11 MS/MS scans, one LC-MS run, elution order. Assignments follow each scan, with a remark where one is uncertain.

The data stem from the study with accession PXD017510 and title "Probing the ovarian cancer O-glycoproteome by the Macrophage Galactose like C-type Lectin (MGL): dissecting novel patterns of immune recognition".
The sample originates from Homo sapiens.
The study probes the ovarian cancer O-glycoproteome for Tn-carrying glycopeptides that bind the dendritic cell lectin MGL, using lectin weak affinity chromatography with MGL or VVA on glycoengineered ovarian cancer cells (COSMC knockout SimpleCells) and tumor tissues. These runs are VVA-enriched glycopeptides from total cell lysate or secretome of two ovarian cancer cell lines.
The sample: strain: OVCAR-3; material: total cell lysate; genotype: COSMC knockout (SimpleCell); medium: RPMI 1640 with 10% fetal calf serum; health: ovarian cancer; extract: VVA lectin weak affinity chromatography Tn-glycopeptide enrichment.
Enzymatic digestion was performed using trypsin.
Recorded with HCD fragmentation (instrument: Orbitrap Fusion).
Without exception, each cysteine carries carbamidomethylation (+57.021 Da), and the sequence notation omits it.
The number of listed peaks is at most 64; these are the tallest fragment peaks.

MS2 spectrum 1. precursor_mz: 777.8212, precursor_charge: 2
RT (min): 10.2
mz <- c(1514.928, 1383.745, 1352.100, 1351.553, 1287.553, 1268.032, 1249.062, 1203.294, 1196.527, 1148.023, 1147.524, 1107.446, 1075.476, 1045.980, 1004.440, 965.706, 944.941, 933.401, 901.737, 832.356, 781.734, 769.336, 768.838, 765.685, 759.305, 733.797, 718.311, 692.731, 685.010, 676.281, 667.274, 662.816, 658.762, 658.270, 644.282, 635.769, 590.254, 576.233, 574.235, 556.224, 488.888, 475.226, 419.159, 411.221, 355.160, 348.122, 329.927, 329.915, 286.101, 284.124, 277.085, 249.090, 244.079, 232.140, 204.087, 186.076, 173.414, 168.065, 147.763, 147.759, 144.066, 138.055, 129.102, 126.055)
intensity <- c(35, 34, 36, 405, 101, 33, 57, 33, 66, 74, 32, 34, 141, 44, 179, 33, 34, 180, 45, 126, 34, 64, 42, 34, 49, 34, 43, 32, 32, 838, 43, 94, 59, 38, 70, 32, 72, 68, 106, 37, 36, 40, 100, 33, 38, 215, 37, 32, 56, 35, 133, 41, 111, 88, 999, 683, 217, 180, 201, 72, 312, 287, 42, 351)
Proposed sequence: M[Oxidation]EAAT[Glycan:O-HexNAc1]NQDQDGR
Certainty: 0.90
Precursor neutral mass: 1553.628 Da
Fragment ions:
m/z 204.087: HexNAc
m/z 676.281: Y0(2+)
m/z 186.076: HexNAc-H2O
m/z 1351.553: Y0
m/z 144.066: HexNAc fragment
m/z 138.055: HexNAc fragment
m/z 348.122: b3
m/z 168.065: HexNAc-2H2O
m/z 933.401: y8
m/z 1004.440: y9
m/z 1075.476: y10
m/z 277.085: b2
m/z 832.356: y7
m/z 419.159: b4
m/z 232.140: y2
m/z 590.254: y5
m/z 718.311: y6
m/z 249.090: a2
m/z 475.226: y4
m/z 355.160: b4-64
m/z 284.124: b3-64

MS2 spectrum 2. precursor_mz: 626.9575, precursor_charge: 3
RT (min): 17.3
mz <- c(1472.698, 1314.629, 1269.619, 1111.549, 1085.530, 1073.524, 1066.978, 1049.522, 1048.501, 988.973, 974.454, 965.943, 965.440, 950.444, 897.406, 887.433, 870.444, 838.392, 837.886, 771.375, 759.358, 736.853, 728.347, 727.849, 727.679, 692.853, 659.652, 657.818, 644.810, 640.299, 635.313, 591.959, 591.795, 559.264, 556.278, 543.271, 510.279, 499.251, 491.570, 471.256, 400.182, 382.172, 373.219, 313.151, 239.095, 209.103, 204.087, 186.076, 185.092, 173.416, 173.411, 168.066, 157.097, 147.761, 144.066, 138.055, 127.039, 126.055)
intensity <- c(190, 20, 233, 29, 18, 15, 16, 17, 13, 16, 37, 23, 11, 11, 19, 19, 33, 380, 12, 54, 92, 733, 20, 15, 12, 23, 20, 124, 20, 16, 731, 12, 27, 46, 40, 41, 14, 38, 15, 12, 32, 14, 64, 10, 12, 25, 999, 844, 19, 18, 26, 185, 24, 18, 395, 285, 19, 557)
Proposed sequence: SPSQVSSSHPTR, carrying O-linked sugar of composition HexNAc3 (+609.238 Da) at an undetermined site
Certainty: 0.90
Precursor neutral mass: 1877.851 Da
Fragment ions:
m/z 204.087: HexNAc
m/z 186.076: HexNAc-H2O
m/z 736.853: Y1(2+)
m/z 635.313: Y0(2+)
m/z 144.066: HexNAc fragment
m/z 138.055: HexNAc fragment
m/z 1269.619: Y0
m/z 1472.698: Y1
m/z 168.066: HexNAc-2H2O
m/z 373.219: y3
m/z 771.375: y7
m/z 543.271: y10(2+)
m/z 499.251: b5
m/z 870.444: y8
m/z 400.182: b4
m/z 591.795: y11(2+)
m/z 157.097: a2
m/z 185.092: b2
m/z 897.406: b9
m/z 1085.530: y10
m/z 491.570: Y1(3+)
m/z 510.279: y4
m/z 382.172: b4-18
m/z 471.256: a5
m/z 313.151: int. PSQ

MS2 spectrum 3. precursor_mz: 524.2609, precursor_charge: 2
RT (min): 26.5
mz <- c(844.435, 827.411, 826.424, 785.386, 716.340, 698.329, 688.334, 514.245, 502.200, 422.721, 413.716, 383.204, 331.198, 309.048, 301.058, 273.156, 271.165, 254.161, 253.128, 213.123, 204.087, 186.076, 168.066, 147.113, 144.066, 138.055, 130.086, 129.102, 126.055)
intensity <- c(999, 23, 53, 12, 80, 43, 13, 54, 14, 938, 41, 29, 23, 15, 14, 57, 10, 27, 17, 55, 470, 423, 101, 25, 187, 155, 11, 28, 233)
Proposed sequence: RPEMPS[Glycan:O-HexNAc1]K
Certainty: 0.90
Precursor neutral mass: 1046.507 Da
Fragment ions:
m/z 844.435: Y0
m/z 422.721: Y0(2+)
m/z 204.087: HexNAc
m/z 186.076: HexNAc-H2O
m/z 144.066: HexNAc fragment
m/z 138.055: HexNAc fragment
m/z 168.066: HexNAc-2H2O
m/z 514.245: b4
m/z 698.329: b6
m/z 383.204: b3
m/z 129.102: y1-18
m/z 254.161: b2
m/z 147.113: y1
m/z 331.198: y3
m/z 688.334: y6
m/z 130.086: y1-17

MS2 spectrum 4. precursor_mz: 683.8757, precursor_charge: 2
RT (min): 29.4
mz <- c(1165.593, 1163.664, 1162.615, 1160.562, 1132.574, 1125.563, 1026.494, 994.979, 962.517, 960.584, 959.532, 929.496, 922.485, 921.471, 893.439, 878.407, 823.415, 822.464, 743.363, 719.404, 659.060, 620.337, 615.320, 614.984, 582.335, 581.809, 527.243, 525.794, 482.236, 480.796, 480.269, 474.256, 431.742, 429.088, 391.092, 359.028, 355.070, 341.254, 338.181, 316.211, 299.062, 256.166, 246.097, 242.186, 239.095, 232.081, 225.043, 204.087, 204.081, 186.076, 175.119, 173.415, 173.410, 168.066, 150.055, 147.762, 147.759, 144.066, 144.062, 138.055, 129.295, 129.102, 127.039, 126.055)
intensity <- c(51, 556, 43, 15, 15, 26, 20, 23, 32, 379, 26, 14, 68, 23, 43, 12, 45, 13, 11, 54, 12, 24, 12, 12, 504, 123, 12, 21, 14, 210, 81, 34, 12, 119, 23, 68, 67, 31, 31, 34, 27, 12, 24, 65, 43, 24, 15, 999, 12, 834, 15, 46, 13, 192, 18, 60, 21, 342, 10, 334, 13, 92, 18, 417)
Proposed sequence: none found
Precursor neutral mass: 1365.737 Da

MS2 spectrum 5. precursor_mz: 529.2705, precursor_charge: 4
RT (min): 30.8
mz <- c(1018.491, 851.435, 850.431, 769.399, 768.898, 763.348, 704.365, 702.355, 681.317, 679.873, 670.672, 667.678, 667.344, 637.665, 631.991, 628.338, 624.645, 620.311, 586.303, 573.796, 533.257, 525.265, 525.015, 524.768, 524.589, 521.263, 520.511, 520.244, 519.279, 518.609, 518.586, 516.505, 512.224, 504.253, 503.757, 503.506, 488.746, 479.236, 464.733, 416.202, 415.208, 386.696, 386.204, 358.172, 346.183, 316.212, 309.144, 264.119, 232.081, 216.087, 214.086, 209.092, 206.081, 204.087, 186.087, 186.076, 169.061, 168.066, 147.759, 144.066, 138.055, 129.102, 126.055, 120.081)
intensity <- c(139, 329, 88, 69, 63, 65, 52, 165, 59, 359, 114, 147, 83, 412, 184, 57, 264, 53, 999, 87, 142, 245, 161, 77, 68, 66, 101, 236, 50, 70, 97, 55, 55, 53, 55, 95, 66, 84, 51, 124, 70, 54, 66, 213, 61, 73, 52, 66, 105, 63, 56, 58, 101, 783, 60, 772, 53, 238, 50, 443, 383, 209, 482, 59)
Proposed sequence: unidentified
Precursor neutral mass: 2113.053 Da

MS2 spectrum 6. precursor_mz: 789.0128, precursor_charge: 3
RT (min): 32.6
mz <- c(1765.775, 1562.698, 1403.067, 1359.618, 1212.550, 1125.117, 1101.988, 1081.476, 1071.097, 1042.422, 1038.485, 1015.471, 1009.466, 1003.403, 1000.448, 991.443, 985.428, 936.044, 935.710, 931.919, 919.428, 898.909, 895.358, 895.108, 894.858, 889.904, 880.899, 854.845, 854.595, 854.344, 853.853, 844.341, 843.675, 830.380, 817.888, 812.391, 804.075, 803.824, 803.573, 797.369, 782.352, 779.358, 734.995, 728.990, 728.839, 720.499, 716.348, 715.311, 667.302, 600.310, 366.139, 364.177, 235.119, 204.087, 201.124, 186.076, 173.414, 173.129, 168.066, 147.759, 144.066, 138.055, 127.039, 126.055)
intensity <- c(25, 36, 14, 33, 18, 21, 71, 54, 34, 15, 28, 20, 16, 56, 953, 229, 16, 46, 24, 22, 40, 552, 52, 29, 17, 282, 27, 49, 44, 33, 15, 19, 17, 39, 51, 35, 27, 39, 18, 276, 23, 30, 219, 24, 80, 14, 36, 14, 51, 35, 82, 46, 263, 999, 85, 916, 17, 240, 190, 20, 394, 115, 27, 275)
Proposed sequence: HPFSSPEPDSAGHTK, carrying O-linked sugar of composition HexNAc3Hex1 (+771.291 Da) at an undetermined site
Certainty: 0.90
Precursor neutral mass: 2364.017 Da
Fragment ions:
m/z 204.087: HexNAc
m/z 186.076: HexNAc-H2O
m/z 898.909: Y1(2+)
m/z 144.066: HexNAc fragment
m/z 797.369: Y0(2+)
m/z 235.119: b2
m/z 168.066: HexNAc-2H2O
m/z 138.055: HexNAc fragment
m/z 366.139: HexHexNAc
m/z 728.839: y14(2+)
m/z 364.177: b3-18
m/z 600.310: y6
m/z 812.391: y8
m/z 1359.618: y13
m/z 1038.485: y10
m/z 782.352: b7
m/z 1212.550: y12
m/z 715.311: b14-18(2+)

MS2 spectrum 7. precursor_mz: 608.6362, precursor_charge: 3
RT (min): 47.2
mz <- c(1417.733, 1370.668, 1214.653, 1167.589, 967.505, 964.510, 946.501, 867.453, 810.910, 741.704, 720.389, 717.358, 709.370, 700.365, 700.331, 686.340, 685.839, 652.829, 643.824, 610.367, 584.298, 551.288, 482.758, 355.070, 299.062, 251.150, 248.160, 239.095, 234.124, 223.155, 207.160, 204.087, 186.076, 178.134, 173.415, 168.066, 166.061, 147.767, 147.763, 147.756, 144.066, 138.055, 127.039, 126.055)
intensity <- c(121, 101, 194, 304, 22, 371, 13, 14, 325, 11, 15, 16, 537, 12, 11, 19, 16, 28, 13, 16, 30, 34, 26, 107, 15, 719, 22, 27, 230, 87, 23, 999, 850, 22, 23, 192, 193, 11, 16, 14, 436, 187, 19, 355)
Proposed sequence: IHPFSNTAVTK with O-linked sugar of composition HexNAc3 (+609.238 Da) (unlocalised)
Certainty: 0.90
Precursor neutral mass: 1822.887 Da
Fragment ions:
m/z 204.087: HexNAc
m/z 186.076: HexNAc-H2O
m/z 251.150: b2
m/z 709.370: Y1(2+)
m/z 144.066: HexNAc fragment
m/z 964.510: y9
m/z 1214.653: Y0
m/z 168.066: HexNAc-2H2O
m/z 138.055: HexNAc fragment
m/z 1417.733: Y1
m/z 223.155: a2
m/z 551.288: y10(2+)
m/z 482.758: y9(2+)
m/z 967.505: b9
m/z 248.160: y2
m/z 720.389: y7
m/z 867.453: y8
m/z 946.501: y9-18

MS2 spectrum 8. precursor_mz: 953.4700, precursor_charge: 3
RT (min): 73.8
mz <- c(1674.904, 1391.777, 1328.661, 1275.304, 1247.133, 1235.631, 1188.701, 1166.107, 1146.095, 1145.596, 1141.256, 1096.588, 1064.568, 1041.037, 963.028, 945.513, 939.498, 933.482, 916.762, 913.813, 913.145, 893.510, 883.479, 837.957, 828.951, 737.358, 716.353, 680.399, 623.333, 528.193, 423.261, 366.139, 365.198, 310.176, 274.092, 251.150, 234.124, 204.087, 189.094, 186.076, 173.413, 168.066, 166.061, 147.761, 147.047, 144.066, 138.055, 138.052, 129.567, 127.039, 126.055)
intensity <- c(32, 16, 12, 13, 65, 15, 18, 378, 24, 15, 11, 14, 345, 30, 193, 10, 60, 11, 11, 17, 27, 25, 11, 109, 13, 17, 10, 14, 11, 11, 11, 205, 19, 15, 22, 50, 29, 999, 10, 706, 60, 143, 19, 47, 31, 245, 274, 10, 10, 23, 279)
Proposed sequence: IHPSSNTPVVNVGTVIYK with O-linked sugar of composition HexNAc3Hex2 (+933.344 Da) (unlocalised)
Certainty: 0.90
Precursor neutral mass: 2857.388 Da
Fragment ions:
m/z 204.087: HexNAc
m/z 186.076: HexNAc-H2O
m/z 1064.568: Y1(2+)
m/z 138.055: HexNAc fragment
m/z 144.066: HexNAc fragment
m/z 366.139: HexHexNAc
m/z 963.028: Y0(2+)
m/z 168.066: HexNAc-2H2O
m/z 837.957: y16(2+)
m/z 251.150: b2
m/z 1674.904: y16
m/z 893.510: y8
m/z 1188.701: y11
m/z 737.358: b7
m/z 310.176: y2
m/z 680.399: y6
m/z 828.951: y16-18(2+)
m/z 528.193: Hex2HexNAc
m/z 423.261: y3
m/z 623.333: b12(2+)
m/z 933.482: b9

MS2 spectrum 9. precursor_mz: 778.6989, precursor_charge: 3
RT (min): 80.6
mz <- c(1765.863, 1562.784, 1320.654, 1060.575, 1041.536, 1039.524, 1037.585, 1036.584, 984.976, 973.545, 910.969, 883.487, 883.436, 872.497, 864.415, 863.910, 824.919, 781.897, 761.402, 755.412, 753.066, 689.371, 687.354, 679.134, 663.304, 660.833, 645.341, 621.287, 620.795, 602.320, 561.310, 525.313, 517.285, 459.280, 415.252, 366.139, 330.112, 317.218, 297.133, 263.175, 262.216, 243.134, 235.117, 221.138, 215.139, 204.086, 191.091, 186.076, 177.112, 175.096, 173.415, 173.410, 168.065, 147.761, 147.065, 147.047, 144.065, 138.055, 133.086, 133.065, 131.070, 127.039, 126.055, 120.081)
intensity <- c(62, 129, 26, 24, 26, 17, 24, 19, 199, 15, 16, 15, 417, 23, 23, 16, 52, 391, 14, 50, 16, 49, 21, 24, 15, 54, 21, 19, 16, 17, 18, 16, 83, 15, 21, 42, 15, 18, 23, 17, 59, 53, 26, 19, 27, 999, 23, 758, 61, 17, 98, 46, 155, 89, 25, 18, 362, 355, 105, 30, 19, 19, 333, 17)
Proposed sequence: IEMESTFSLAHGLK with O-linked sugar of composition HexNAc3Hex1 (+771.291 Da) (unlocalised)
Certainty: 0.90
Precursor neutral mass: 2333.075 Da
Fragment ions:
m/z 204.086: HexNAc
m/z 186.076: HexNAc-H2O
m/z 883.436: Y1(2+)
m/z 781.897: Y0(2+)
m/z 144.065: HexNAc fragment
m/z 138.055: HexNAc fragment
m/z 168.065: HexNAc-2H2O
m/z 1562.784: Y0
m/z 1765.863: Y1
m/z 660.833: y12(2+)
m/z 243.134: b2
m/z 366.139: HexHexNAc
m/z 215.139: a2
m/z 1320.654: y12
m/z 1060.575: y10
m/z 872.497: y8
m/z 317.218: y3
m/z 120.081: imm F
m/z 525.313: y5
m/z 973.545: y9

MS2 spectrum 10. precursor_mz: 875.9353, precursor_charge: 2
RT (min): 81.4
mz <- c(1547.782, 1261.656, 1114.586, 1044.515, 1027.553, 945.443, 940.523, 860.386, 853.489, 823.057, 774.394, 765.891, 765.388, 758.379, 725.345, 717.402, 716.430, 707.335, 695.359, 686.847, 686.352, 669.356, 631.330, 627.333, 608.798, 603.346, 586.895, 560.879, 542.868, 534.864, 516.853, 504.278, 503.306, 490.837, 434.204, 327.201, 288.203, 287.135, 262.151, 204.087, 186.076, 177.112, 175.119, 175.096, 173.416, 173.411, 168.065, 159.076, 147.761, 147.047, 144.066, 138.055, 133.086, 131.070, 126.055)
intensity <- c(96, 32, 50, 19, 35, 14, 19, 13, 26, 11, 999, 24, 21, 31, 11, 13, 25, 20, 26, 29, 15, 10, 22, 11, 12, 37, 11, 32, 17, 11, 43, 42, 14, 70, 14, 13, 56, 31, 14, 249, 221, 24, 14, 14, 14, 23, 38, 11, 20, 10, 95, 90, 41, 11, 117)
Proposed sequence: SAQFSSSHLVSELR with O-linked sugar of composition HexNAc1 (+203.079 Da) (unlocalised)
Certainty: 0.90
Precursor neutral mass: 1749.856 Da
Fragment ions:
m/z 774.394: Y0(2+)
m/z 204.087: HexNAc
m/z 186.076: HexNAc-H2O
m/z 1547.782: Y0
m/z 144.066: HexNAc fragment
m/z 138.055: HexNAc fragment
m/z 288.203: y2
m/z 1114.586: y10
m/z 504.278: y4
m/z 168.065: HexNAc-2H2O
m/z 603.346: y5
m/z 1027.553: y9
m/z 1261.656: y11
m/z 287.135: b3
m/z 686.847: y12-17(2+)
m/z 853.489: y7
m/z 695.359: y12(2+)
m/z 716.430: y6
m/z 631.330: y11(2+)
m/z 1044.515: b10
m/z 940.523: y8
m/z 686.352: y12-18(2+)
m/z 434.204: b4
m/z 945.443: b9
m/z 175.119: y1
m/z 159.076: b2

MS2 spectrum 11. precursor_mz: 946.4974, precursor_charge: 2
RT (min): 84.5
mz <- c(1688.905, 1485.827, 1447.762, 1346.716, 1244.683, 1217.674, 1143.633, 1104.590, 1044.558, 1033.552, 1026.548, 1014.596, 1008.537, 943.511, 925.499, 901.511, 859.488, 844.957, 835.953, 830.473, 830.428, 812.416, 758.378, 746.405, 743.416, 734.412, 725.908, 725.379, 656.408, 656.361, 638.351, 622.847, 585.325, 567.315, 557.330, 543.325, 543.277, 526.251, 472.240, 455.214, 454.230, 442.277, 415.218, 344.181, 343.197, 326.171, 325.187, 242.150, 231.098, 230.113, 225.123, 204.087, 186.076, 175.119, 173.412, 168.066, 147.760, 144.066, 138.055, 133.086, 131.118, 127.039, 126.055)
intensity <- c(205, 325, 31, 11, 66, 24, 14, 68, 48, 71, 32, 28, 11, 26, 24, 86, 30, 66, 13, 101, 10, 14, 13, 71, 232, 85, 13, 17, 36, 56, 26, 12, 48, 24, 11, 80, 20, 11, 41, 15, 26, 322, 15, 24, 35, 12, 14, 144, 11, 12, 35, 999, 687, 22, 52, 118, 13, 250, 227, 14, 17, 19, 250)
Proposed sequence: IQTELASSLTPGLR plus O-linked sugar of composition HexNAc2 (+406.159 Da), site not determined
Certainty: 0.90
Precursor neutral mass: 1890.980 Da
Fragment ions:
m/z 204.087: HexNAc
m/z 186.076: HexNAc-H2O
m/z 1485.827: Y0
m/z 442.277: y4
m/z 144.066: HexNAc fragment
m/z 743.416: Y0(2+)
m/z 138.055: HexNAc fragment
m/z 1688.905: Y1
m/z 242.150: b2
m/z 168.066: HexNAc-2H2O
m/z 830.473: y8
m/z 901.511: y9
m/z 543.325: y5
m/z 844.957: Y1(2+)
m/z 1244.683: y12
m/z 656.361: b6
m/z 1044.558: b10
m/z 585.325: b5
m/z 472.240: b4
m/z 656.408: y6
m/z 225.123: b2-17
m/z 343.197: b3
m/z 1026.548: b10-18
m/z 1014.596: y10
m/z 943.511: b9
m/z 454.230: b4-18
m/z 638.351: b6-18
m/z 344.181: int. TEL
m/z 925.499: b9-18
m/z 567.315: b5-18
m/z 175.119: y1
m/z 725.379: b7-18
m/z 415.218: int. TELA
m/z 455.214: b4-17
m/z 1143.633: y11
m/z 325.187: b3-18
m/z 812.416: b8-18
m/z 230.113: int. QT
m/z 622.847: y12(2+)
m/z 326.171: b3-17
m/z 231.098: int. TE
m/z 557.330: a5
m/z 830.428: b8